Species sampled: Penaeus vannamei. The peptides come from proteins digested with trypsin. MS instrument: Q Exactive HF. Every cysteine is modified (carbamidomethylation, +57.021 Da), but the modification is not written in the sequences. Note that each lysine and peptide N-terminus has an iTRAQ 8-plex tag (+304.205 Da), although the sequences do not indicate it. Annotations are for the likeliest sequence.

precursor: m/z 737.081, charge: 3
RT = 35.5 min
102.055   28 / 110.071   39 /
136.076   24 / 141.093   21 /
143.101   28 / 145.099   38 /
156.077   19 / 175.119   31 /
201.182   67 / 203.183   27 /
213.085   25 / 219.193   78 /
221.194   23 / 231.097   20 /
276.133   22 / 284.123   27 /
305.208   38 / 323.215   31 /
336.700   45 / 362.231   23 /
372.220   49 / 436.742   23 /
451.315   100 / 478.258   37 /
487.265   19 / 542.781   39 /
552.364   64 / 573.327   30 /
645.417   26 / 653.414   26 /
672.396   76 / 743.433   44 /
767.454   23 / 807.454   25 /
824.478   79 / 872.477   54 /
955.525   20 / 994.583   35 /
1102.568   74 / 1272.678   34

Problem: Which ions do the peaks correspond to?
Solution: 451.315 -> y1 +K; 552.364 -> y2 +T; 653.414 -> y3 +T; 767.454 -> y4 +N; 824.478 -> y5 +G; 994.583 -> y7 +GI; 362.231 -> b1 +G; 573.327 -> b3 +PN; 672.396 -> b4 +V; 743.433 -> b5 +A; 872.477 -> b6 +E; 1102.568 -> b8 +TE; 1272.678 -> b10 +IG; 807.454 -> y5-NH3; 955.525 -> b7-H2O; 213.085 -> internal ET-H2O; 231.097 -> internal ET; 102.055 -> Imm-E

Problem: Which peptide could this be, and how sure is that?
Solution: GPNVAETEIGIGNTTK
Estimated confidence: 99%

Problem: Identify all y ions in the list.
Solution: y1, y2, y3, y4, y5 and y7.

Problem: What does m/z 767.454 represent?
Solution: That's y4 at m/z 767.454, in other words the last 4 residues (NTTK), charge 1+.